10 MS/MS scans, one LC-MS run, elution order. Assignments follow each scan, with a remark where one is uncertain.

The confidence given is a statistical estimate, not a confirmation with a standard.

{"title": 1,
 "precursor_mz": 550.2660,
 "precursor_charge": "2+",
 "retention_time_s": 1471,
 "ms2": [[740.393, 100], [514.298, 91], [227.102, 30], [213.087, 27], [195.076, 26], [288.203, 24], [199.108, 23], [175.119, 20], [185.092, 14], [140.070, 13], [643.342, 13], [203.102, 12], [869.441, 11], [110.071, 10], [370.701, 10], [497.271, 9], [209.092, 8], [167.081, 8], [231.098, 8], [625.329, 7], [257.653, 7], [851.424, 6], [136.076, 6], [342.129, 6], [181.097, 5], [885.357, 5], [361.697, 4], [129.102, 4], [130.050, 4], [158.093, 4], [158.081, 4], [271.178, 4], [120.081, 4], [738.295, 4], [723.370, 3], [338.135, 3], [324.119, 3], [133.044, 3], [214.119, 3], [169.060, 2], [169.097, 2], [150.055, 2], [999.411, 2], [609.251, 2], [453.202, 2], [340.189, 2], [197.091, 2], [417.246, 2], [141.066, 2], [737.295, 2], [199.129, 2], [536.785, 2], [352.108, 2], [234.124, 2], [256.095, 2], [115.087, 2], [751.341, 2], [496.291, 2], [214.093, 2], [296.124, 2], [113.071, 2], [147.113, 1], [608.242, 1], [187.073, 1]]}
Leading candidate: ETEPEPELR [high, 99%]
Molecular formula: C46H74N12O19 | Error: -1.7 ppm
Ion assignments: y1 175.119, y2 288.203, y3 417.246, y4 514.298, y4²⁺ 257.653, y5 643.342, y6 740.393, y6²⁺ 370.701, y7 869.441, b2 231.098, y1-NH3 158.093, y2-NH3 271.178, y4-H2O 496.291, y4-NH3 497.271, y5-H2O 625.329, y6-NH3 723.370, y6-H2O²⁺ 361.697, y7-H2O 851.424, b2-H2O 213.087, b3-H2O 342.129, a2 203.102, int EP-CO 199.108, int EP-H2O 209.092, int EP 227.102, int PEL 340.189, int EPEP 453.202, b2-H2O M+1 214.093

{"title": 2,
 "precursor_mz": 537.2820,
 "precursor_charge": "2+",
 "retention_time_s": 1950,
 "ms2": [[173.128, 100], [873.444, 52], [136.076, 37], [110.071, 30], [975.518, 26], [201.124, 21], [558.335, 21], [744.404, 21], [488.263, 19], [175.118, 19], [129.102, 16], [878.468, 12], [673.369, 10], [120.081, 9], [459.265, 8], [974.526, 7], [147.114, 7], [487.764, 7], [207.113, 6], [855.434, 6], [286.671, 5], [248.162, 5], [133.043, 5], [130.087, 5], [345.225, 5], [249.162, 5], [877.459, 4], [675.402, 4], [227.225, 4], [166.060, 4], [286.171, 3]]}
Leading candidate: TVEADVNGLR [high, 99%]
Molecular formula: C44H76N14O17 | Error: -1.7 ppm
Ion assignments: y1 175.118, y3 345.225, y4 459.265, y5 558.335, y6 673.369, y7 744.404, y8 873.444, b2 201.124, y8-H2O 855.434, a2 173.128

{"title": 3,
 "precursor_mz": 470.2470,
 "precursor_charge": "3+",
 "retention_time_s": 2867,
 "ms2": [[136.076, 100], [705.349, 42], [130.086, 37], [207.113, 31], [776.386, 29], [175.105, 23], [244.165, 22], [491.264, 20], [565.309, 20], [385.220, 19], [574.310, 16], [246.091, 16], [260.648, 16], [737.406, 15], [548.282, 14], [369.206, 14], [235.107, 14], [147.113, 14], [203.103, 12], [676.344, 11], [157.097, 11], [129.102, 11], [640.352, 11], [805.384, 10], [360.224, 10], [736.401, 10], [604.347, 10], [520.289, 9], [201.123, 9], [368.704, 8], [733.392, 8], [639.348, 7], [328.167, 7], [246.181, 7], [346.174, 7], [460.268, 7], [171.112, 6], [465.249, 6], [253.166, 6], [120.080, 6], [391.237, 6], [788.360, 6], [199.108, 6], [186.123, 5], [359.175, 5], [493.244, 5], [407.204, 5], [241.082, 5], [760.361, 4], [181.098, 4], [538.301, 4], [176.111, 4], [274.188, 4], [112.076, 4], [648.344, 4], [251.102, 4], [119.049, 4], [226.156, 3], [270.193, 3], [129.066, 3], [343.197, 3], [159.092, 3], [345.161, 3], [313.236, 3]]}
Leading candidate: LRDYQELMNVK [high, 99%]
Molecular formula: C61H101N17O19S | Error: +0.8 ppm
Ion assignments: y1 147.113, y2 246.181, y3 360.224, y4 491.264, y5 604.347, y6 733.392, b2 270.193, b3 385.220, b4 548.282, b5 676.344, b6 805.384, y1-H2O 129.102, y1-NH3 130.086, y3-NH3 343.197, b2-NH3 253.166, b6-NH3 788.360, a4 520.289, a5 648.344, int MNV 345.161, int LMN 359.175, immonium Y 136.076

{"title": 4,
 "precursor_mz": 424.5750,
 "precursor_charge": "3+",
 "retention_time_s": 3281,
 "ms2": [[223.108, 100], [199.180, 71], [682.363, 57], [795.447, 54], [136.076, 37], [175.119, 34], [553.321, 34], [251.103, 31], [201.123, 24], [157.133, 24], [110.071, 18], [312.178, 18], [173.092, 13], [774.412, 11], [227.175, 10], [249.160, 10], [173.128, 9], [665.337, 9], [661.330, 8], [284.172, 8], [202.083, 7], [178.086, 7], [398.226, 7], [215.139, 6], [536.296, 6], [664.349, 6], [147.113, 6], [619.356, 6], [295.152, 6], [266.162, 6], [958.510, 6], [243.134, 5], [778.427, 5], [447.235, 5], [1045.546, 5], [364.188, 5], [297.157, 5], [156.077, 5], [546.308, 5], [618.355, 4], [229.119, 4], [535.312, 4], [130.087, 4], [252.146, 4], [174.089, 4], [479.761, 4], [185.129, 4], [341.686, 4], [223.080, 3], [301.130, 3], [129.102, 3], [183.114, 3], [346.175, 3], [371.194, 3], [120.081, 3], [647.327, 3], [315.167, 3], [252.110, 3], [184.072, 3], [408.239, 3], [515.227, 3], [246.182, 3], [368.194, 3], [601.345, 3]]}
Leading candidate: LISYLEQIHR [high, 99%]
Molecular formula: C58H94N16O16 | Error: -0.2 ppm
Ion assignments: y1 175.119, y2 312.178, y4 553.321, y5 682.363, y5²⁺ 341.686, y6 795.447, y6²⁺ 398.226, y7 958.510, y7²⁺ 479.761, y8 1045.546, b2 227.175, y2-NH3 295.152, y3-NH3 408.239, y4-H2O 535.312, y4-NH3 536.296, y5-H2O 664.349, y5-NH3 665.337, y6-NH3 778.427, a2 199.180, int IS-CO 173.128, int IS-H2O 183.114, int IS 201.123, int LE-CO 215.139, int SY-CO 223.108, int LE 243.134, int SY 251.103, int ISY-H2O 346.175, int ISY 364.188, int LEQ 371.194, immonium H 110.071, immonium Y 136.076

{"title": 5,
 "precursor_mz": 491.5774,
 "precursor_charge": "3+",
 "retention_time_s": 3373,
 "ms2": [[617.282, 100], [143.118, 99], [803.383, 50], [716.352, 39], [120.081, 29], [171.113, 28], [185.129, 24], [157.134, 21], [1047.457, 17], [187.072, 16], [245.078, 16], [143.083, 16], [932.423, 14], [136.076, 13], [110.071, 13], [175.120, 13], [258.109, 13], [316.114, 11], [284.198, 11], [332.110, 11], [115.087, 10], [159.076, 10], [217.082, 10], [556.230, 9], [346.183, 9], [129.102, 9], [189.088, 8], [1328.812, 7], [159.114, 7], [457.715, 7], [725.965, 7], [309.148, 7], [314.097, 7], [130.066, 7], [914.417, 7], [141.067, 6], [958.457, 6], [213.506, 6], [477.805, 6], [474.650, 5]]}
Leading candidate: GILAADESVGT(-h2o)MGNR [fairly high, 85%]
Molecular formula: C60H101N19O22S | Error: +1.0 ppm
Ion assignments: y1 175.120, y3 346.183, y6 617.282, y6²⁺ 309.148, y7 716.352, y8 803.383, y9 932.423, y10 1047.457, b2 171.113, b3 284.198, y9-H2O 914.417, y9-H2O²⁺ 457.715, a2 143.118, int AA-CO 115.087, int GT(-h2o) 141.067, int AA 143.083, int LA-CO 157.134, int AD-CO 159.076, int LA 185.129, int AD 187.072, int ES-CO 189.088, int ES 217.082, int DE 245.078, int AAD 258.109, int DES-H2O 314.097, int ADE 316.114, int DES 332.110

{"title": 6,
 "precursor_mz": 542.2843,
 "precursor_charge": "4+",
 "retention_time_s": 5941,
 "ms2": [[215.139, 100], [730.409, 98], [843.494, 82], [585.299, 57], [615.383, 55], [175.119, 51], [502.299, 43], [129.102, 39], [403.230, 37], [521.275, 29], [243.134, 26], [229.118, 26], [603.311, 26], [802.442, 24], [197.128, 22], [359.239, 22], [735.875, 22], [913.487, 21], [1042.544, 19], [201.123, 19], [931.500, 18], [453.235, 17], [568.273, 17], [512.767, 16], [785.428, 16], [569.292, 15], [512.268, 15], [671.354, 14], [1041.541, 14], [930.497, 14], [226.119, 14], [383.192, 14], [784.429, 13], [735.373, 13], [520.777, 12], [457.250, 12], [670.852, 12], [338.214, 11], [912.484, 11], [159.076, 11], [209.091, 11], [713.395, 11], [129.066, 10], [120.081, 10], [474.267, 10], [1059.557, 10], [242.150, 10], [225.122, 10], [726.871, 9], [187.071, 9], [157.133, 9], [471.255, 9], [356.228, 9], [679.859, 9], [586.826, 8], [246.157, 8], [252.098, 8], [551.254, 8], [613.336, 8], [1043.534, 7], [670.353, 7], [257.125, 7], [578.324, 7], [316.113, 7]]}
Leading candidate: unassigned

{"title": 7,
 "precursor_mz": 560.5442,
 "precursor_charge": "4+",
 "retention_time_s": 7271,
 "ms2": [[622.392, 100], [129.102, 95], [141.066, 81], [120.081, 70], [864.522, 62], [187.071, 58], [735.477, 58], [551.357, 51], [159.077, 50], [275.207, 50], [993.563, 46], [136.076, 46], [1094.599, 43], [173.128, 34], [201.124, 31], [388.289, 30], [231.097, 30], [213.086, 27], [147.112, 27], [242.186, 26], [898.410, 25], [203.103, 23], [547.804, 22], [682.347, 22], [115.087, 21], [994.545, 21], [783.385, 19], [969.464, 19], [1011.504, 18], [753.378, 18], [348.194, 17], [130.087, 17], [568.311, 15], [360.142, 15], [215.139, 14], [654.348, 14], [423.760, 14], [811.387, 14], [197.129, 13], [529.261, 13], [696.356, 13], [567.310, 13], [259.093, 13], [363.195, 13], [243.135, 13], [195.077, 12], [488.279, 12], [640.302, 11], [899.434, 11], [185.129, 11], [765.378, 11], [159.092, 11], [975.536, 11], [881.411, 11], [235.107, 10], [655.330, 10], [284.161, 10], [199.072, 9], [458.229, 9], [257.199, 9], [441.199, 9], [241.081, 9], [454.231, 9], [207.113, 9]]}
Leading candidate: TDLEMQIEGLNEELAYLKK as its M+2 isotope [fairly high, 90%]
Molecular formula: C98H161N23O34S
Ion assignments: y1 147.112, y2 275.207, y3 388.289, y4 551.357, y5 622.392, y6 735.477, y7 864.522, y8 993.563, y1-H2O 129.102, y1-NH3 130.087, y2-H2O 257.199, y7-H2O²⁺ 423.760, y8-H2O 975.536, y8-H2O²⁺ 488.279, b2-H2O 199.072, b4-H2O 441.199, int LAY 348.194, immonium Y 136.076

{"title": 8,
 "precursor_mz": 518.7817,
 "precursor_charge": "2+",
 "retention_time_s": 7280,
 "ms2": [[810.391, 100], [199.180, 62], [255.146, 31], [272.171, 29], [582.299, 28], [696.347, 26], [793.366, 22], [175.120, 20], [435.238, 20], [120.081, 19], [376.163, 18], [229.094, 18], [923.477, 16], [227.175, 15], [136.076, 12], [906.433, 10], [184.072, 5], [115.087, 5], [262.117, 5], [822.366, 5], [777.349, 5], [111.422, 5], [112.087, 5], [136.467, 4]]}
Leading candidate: LLNNFYPR [high, 99%]
Molecular formula: C49H73N13O12 | Error: -1.3 ppm
Ion assignments: y1 175.120, y2 272.171, y3 435.238, y4 582.299, y5 696.347, y6 810.391, y7 923.477, b2 227.175, y2-NH3 255.146, y6-NH3 793.366, a2 199.180, int NN 229.094, int NF 262.117, int NNF 376.163, immonium R-NH3 112.087, immonium F 120.081, immonium Y 136.076

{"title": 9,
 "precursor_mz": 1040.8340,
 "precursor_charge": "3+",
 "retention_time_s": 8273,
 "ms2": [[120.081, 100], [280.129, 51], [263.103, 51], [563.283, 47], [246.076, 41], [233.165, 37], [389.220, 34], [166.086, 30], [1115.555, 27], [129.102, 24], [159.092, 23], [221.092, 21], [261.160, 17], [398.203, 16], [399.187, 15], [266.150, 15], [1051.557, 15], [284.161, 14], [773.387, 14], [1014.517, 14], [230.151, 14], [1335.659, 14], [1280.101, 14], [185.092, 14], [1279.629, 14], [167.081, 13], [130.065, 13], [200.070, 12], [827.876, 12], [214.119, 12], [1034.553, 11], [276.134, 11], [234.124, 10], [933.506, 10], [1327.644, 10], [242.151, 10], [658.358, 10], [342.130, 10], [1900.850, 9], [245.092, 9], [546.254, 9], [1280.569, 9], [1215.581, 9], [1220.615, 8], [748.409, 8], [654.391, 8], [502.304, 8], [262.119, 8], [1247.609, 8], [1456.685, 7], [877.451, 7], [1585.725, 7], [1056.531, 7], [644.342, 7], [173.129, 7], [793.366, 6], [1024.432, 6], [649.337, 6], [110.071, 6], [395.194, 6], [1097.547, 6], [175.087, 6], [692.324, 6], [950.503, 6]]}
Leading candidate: LFQLM(ox)VEHTPDEESIDWTKIEPSVNF [high, 99%]
Molecular formula: C141H210N32O46S | Error: +0.1 ppm
Ion assignments: y1 166.086, y2 280.129, y5 563.283, y6 692.324, y8 933.506, y9 1034.553, y10 1220.615, y11 1335.659, b2 261.160, b3 389.220, b4 502.304, b5 649.337, b6 748.409, b7 877.451, b8 1014.517, b9 1115.555, b11 1327.644, b12 1456.685, b13 1585.725, b13²⁺ 793.366, b16 1900.850, b21²⁺ 1279.629, y2-H2O 262.119, y2-NH3 263.103, y5-NH3 546.254, b9-CH4SO 1051.557, b9-H2O 1097.547, b14-H2O²⁺ 827.876, a2 233.165, int PS-H2O 167.081, int PS 185.092, int VN 214.119, int TK 230.151, int QL 242.151, int PSV-H2O 266.150, int FQ 276.134, int PSV 284.161, int PDE 342.130, int PSVN 398.203, immonium H 110.071, immonium F 120.081, immonium W 159.092

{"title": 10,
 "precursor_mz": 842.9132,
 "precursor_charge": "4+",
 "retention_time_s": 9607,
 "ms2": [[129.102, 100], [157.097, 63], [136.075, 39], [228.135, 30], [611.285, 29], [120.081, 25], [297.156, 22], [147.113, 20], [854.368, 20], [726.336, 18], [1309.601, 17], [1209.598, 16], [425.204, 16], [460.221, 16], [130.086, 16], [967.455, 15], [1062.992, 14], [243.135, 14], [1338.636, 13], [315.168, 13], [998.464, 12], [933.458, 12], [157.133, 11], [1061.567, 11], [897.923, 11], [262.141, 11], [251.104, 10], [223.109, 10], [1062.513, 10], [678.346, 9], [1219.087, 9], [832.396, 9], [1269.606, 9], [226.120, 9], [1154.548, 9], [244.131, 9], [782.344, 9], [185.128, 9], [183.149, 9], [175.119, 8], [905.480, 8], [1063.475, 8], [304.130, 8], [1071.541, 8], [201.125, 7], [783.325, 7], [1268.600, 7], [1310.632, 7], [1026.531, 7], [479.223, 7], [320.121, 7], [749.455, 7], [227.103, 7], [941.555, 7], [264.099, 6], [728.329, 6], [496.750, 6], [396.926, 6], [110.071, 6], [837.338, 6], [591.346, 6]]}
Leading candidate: (carb)-LASYLDKVQALEEANNDLENKIQDWYDK [low, 40%]
Ion assignments: y1 147.113, y2 262.141, y3 425.204, y4 611.285, y6 854.368, y7 967.455, y9 1209.598, y10 1338.636, y14²⁺ 897.923, y19²⁺ 1154.548, b1 157.097, b2 228.135, b3 315.168, b9 1061.567, y1-NH3 130.086, y2-H2O 244.131, y6-NH3 837.338, y13-NH3²⁺ 832.396, b3-H2O 297.156, b4-H2O 460.221, a1 129.102, int AL-CO 157.133, int AL 185.128, int SY-CO 223.109, int LE 243.135, int SY 251.104, immonium Y 136.075

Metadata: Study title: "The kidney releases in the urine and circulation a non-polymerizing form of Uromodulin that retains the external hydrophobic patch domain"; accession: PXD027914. Material from Homo sapiens was analysed. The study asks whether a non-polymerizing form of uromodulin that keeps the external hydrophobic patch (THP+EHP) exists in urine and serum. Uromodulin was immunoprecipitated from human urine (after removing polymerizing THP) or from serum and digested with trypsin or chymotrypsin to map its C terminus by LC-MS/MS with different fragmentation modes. Conditions of this sample: material: urine; method: Orbitrap Exploris 480, FAIMS 3 compensation voltages, 180 min gradient. The protease used was trypsin. Fragment ions were generated by HCD.